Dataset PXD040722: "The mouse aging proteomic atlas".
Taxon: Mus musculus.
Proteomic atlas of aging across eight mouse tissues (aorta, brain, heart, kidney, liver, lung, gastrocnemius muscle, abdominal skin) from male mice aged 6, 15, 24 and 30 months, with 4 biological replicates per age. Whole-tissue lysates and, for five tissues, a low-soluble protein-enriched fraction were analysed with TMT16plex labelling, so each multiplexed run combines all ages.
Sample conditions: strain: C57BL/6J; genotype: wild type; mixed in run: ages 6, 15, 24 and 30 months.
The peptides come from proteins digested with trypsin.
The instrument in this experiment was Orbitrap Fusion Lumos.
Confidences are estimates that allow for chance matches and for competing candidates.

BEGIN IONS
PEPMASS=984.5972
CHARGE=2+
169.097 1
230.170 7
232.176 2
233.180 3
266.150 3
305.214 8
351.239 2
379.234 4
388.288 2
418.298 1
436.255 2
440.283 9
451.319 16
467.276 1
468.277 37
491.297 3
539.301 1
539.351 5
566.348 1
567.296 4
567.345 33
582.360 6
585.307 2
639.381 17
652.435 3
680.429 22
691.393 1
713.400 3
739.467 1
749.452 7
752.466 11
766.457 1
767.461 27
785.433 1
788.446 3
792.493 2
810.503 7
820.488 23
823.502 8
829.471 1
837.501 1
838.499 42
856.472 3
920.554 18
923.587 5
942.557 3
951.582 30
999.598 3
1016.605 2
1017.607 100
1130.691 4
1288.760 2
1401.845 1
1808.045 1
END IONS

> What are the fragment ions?
y7 = 1017.607 | b5 = 838.499 | b1 = 468.277 | b2 = 567.345 | b6 = 951.582 | b4 = 767.461 | b5-H2O = 820.488 | b3 = 680.429 | y6 = 920.554 | y3 = 639.381 | y1 = 451.319 | y4 = 752.466 | a1 = 440.283 | tag ion = 305.214 | y5 = 823.502 | b4-H2O = 749.452 | a5 = 810.503 | y2 = 582.360 | a2 = 539.351 | a6 = 923.587 | y8 = 1130.691 | int. AIPP = 379.234 | int. PPALGM = 567.296 | int. PPA = 266.150 | a3 = 652.435 | y10 = 1288.760 | int. PPALG = 436.255 | a4 = 739.467 | int. PA = 169.097 | y11 = 1401.845

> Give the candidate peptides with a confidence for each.
(+304.21)-YVISAIPPALGMK(+304.21)
ID confidence: 0.99

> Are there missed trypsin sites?
No site was missed.

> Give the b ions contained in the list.
b1, b2, b3, b4, b5 and b6.